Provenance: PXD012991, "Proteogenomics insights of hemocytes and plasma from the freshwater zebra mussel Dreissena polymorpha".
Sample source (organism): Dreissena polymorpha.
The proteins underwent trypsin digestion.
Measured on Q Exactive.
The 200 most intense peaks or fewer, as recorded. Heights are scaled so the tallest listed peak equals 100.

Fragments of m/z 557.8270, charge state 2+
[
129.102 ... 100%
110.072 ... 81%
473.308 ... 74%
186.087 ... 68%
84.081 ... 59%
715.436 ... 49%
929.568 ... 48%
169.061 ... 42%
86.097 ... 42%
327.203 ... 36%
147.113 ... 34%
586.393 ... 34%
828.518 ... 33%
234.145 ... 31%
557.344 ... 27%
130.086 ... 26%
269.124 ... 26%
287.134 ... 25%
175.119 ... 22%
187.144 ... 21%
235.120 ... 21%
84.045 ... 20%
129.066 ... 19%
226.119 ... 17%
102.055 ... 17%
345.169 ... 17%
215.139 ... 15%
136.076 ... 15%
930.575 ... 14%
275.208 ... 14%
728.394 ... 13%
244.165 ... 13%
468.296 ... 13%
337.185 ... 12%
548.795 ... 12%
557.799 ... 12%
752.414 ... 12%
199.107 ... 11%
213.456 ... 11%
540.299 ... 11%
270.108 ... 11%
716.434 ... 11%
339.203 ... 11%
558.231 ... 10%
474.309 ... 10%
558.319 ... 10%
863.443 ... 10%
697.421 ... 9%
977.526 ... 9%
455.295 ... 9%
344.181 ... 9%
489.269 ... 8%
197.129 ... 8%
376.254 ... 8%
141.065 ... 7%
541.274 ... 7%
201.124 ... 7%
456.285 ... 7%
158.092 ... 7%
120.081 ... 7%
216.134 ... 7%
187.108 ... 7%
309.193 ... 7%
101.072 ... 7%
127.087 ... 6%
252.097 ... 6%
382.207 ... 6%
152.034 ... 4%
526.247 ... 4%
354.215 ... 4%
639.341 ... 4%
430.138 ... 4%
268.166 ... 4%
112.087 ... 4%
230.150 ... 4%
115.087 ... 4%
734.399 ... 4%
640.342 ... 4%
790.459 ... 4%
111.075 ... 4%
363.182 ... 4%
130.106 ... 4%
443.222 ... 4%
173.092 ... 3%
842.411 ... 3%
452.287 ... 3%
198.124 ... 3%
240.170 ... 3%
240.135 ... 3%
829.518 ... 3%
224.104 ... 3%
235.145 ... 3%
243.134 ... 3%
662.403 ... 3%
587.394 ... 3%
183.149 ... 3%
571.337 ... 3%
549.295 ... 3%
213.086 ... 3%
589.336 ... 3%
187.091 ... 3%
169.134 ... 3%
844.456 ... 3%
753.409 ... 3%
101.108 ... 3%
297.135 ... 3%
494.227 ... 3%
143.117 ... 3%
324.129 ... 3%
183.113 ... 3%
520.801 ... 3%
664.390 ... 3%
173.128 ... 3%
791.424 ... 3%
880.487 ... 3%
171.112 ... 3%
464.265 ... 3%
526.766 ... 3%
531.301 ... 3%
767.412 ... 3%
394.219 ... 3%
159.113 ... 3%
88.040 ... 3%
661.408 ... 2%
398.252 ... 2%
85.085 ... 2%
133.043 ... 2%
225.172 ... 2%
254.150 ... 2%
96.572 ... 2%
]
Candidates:
#1 GQTIELPTKK	0.99
Formula: C49H87N13O16; Monoisotopic mass: 1113.6394 Da; Error: +0.1 ppm; Matched intensity: 60%; Bond coverage: 8 of 9; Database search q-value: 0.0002; Source protein: Uncharacterized protein (DPMN_118122, A0A9D4JN80); Residues: 2241-2250; Species: Dreissena polymorpha; Order not fixed by the main ion series: G1-Q2
Peak labels: 129.102 is y1-H2O; 473.308 is y4; 186.087 is b2; 84.081 is immonium K-NH3; 715.436 is y6; 929.568 is y8; 169.061 is b2-NH3; 86.097 is immonium L/I; 327.203 is int. PTK; 147.113 is y1; 586.393 is y5; 828.518 is y7; 130.086 is y1-NH3; 269.124 is b3-H2O; 287.134 is b3; 187.144 is int. TI-CO; 84.045 is immonium E-H2O; 102.055 is immonium E; 215.139 is int. TI; 930.575 is y8 isotope; 275.208 is y2; 199.107 is int. PT; 270.108 is b3-NH3; 716.434 is y6 isotope; 474.309 is y4 isotope; 697.421 is y6-H2O; 455.295 is y4-H2O; 344.181 is int. TIE; 197.129 is int. TI-H2O; 376.254 is y3; 456.285 is y4-NH3; 158.092 is a2; 309.193 is int. PTK-H2O; 101.072 is immonium Q; 382.207 is b4-H2O; 230.150 is int. TK; 130.106 is y1-H2O isotope; 829.518 is y7 isotope; 243.134 is int. IE; 587.394 is y5 isotope; 187.091 is b2 isotope; 101.108 is immonium K; 520.801 is y9-NH3++; 171.112 is int. PT-CO; 85.085 is immonium K-NH3 isotope